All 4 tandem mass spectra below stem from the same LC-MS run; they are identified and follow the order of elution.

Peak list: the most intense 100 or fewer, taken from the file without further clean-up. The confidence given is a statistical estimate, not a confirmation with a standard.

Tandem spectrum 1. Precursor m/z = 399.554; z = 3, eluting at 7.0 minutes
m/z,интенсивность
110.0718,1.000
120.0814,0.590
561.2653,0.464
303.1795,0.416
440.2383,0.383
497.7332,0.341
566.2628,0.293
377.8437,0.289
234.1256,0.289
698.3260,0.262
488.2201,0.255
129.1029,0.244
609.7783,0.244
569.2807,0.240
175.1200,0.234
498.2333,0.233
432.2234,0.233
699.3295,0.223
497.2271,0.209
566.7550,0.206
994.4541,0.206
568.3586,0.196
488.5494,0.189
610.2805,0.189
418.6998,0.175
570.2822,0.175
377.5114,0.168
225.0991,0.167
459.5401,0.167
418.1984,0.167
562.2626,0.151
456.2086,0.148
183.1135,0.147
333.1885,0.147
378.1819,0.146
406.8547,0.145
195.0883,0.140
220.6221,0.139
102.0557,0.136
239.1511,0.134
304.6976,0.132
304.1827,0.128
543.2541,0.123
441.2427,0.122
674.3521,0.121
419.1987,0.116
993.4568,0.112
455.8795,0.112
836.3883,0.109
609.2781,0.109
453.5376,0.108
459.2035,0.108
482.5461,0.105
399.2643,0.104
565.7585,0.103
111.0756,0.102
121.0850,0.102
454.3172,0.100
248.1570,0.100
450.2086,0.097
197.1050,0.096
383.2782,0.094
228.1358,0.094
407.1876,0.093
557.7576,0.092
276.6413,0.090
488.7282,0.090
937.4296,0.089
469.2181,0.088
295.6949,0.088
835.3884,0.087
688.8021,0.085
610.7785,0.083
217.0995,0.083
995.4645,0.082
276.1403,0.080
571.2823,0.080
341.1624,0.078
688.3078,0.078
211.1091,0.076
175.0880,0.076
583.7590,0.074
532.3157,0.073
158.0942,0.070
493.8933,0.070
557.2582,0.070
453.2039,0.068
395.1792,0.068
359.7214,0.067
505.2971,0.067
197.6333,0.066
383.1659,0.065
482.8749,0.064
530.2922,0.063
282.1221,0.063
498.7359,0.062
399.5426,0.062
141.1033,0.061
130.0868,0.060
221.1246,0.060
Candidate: HKGVTLEGREA
Assignment confidence: strong
Chemical formula: C50H85N17O17
Calculated mass: 1195.6309 Da
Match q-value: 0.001
Fragment ions: 110.0718: imm(H), 561.2653: y5, 432.2234: y4, 102.0557: imm(E), 543.2541: y5-H2O, 674.3521: y6, 111.0756: imm(H) M+1, 505.2971: b5-H2O, 530.2922: y10(2+)
Apparently also in the isolation window: LNFSHGTHEEHGAR (4+, m/z 398.69): 175.1200: y1, 228.1358: b2, 303.1795: y3, 440.2383: y4, 569.2807: y5, 698.3260: y6

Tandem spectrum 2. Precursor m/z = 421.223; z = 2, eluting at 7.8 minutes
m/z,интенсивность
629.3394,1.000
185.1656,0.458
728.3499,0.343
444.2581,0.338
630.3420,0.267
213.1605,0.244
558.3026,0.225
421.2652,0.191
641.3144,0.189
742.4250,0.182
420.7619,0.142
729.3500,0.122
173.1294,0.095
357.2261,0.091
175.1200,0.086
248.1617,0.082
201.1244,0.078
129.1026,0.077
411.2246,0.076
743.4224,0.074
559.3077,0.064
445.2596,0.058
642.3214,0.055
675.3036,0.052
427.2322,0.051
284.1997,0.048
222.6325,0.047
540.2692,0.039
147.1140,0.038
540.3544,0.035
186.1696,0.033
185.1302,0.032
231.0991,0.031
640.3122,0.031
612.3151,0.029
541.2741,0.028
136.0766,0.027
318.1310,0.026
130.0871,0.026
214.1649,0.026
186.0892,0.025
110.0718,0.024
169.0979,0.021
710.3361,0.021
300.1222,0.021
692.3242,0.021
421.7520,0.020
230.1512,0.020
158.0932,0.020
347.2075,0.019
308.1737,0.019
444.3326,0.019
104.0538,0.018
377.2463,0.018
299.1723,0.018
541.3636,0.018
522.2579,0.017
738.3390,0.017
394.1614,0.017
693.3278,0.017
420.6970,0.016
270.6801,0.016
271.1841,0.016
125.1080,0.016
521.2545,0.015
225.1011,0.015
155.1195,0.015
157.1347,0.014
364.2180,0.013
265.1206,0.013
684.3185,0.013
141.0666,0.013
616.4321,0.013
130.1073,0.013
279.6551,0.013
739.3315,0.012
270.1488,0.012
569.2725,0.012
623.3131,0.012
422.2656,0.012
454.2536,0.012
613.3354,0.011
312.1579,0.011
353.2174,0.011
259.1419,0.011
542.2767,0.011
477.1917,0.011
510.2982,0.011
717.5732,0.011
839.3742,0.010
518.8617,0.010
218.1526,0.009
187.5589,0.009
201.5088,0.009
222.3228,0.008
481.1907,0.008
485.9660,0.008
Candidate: LSTEYTK
Assignment confidence: very strong
Chemical formula: C37H60N8O14
Calculated mass: 840.4229 Da
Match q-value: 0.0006
Fragment ions: 728.3499: y6, 641.3144: y5, 729.3500: y6 M+1, 173.1294: a2, 248.1617: y2, 201.1244: b2, 129.1026: y1-H2O, 411.2246: y3, 642.3214: y5 M+1, 540.2692: y4, 147.1140: y1, 541.2741: y4 M+1, 136.0766: imm(Y), 318.1310: internal STE, 130.0871: y1-NH3, 710.3361: y6-H2O, 300.1222: internal STE-H2O, 230.1512: y2-H2O, 522.2579: y4-H2O, 394.1614: internal TEY, 130.1073: y1-H2O M+1, 623.3131: y5-H2O, 312.1579: y5-H2O(2+), 542.2767: y4 M+2
Apparently also in the isolation window: VLANPATR (2+, m/z 421.25): 175.1200: y1, 213.1605: b2, 284.1997: b3, 347.2075: y3, 444.2581: y4, 558.3026: y5, 629.3394: y6, 742.4250: y7

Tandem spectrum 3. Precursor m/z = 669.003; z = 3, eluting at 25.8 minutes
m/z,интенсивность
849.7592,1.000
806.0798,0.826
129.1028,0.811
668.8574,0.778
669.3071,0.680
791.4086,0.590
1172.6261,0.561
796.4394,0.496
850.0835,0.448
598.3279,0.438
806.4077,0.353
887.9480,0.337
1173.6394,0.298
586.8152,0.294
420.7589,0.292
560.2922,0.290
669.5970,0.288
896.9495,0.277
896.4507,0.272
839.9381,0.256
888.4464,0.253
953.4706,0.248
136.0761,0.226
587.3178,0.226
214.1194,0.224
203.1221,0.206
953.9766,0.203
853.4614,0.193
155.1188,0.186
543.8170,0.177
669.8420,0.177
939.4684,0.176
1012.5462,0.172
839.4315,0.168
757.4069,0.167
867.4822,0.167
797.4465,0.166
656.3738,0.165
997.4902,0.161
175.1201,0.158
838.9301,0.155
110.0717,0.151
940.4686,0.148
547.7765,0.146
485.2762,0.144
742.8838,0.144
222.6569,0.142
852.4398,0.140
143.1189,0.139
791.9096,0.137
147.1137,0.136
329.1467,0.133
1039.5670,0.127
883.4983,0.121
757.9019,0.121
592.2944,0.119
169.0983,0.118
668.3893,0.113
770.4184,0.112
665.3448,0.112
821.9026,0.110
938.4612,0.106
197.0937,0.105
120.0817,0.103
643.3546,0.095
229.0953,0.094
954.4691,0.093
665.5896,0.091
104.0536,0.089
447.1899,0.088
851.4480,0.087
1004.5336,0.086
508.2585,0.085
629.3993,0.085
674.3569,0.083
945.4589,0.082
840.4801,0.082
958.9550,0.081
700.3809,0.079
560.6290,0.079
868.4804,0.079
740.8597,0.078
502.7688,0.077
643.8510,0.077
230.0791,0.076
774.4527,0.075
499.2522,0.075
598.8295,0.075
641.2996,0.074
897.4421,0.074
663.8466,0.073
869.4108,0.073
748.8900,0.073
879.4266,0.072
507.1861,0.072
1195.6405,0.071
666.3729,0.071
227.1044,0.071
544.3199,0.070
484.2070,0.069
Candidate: VMPEQEWSQNFGPSKLK
Assignment confidence: strong
Chemical formula: C90H137N23O27S
Calculated mass: 2003.9775 Da
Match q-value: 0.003
Fragment ions: 129.1028: y1-H2O, 887.9480: y15(2+), 888.4464: y15(2+) M+1, 953.4706: y16(2+), 203.1221: a2, 953.9766: y16(2+) M+1, 147.1137: y1, 120.0817: imm(F), 104.0536: imm(M), 629.3993: y6, 879.4266: y15-NH3(2+)
Apparently also in the isolation window: GVGIELNPVVADR (2+, m/z 669.88): 175.1201: y1, 214.1194: b3, 656.3738: y6, 770.4184: y7, 1012.5462: y9

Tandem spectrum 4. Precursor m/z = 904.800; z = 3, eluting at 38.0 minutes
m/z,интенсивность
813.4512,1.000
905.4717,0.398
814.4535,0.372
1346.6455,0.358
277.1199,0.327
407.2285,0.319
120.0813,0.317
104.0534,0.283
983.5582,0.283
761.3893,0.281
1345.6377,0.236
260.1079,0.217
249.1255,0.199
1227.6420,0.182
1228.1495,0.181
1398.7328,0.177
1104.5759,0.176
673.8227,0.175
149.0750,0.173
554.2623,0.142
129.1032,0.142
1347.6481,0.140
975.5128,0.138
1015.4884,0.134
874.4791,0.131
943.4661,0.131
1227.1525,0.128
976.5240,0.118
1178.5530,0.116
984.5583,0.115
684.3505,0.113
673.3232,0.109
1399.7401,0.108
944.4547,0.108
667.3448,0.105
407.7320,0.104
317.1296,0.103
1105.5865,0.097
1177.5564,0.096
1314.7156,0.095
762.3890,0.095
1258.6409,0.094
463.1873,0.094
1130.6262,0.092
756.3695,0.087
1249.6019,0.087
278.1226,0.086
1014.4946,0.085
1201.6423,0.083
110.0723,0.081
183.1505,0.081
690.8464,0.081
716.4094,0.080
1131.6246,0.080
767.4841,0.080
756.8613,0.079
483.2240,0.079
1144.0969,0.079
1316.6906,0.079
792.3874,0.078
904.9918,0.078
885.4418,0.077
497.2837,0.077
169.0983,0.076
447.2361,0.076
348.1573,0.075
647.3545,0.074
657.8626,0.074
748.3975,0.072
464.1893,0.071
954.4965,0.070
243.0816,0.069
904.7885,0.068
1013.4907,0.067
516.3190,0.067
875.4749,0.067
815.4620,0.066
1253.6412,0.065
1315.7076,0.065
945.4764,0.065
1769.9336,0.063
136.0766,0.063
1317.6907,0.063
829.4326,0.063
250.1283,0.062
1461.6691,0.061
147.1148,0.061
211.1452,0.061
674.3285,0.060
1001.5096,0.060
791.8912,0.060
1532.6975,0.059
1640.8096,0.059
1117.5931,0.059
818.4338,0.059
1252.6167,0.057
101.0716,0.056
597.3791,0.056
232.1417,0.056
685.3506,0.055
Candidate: MQGYNVLHPIGWDAFGLPAENAAIK
Assignment confidence: very strong
Chemical formula: C125H186N32O34S
Calculated mass: 2711.3530 Da
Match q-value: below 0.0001
Fragment ions: 813.4512: y8, 814.4535: y8 M+1, 407.2285: y8(2+), 120.0813: imm(F), 104.0534: imm(M), 983.5582: y10, 260.1079: b2, 554.2623: internal PAENAA, 129.1032: y1-H2O, 943.4661: b8, 1227.1525: y23(2+), 984.5583: y10 M+1, 407.7320: y8(2+) M+1, 317.1296: b3, 1130.6262: y11, 756.3695: b13(2+), 110.0723: imm(H), 716.4094: y7, 1131.6246: y11 M+1, 483.2240: internal PAENA, 1316.6906: y13, 792.3874: b14(2+) M+1, 243.0816: b2-NH3, 516.3190: y5, 815.4620: y8 M+2, 945.4764: y18-NH3(2+), 1769.9336: y17, 136.0766: imm(Y), 1317.6907: y13 M+1, 147.1148: y1, 791.8912: b14(2+), 818.4338: y23(3+), 101.0716: imm(Q)
Apparently also in the isolation window: KLGANIGINSSLDDPIETLNSLTNGR (3+, m/z 904.81): 232.1417: y2, 447.2361: y4, 597.3791: b6, 647.3545: y6, 761.3893: y7, 767.4841: b8, 874.4791: y8, 1104.5759: y10, 1314.7156: y12, 1398.7328: b14

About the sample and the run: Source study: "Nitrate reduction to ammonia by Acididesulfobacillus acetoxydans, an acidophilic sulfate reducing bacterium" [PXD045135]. Sampled organism(s): Acididesulfobacillus acetoxydans. Recorded for this sample: strain: DSM 29876; material: cells; medium: anoxic basal medium with glycerol and yeast extract; time: mid-exponential phase; treatment: nitrate as electron acceptor (20 mM nitrate). Proteins were cut into peptides with trypsin. Fragment spectra were generated by HCD and measured on Orbitrap Exploris 480.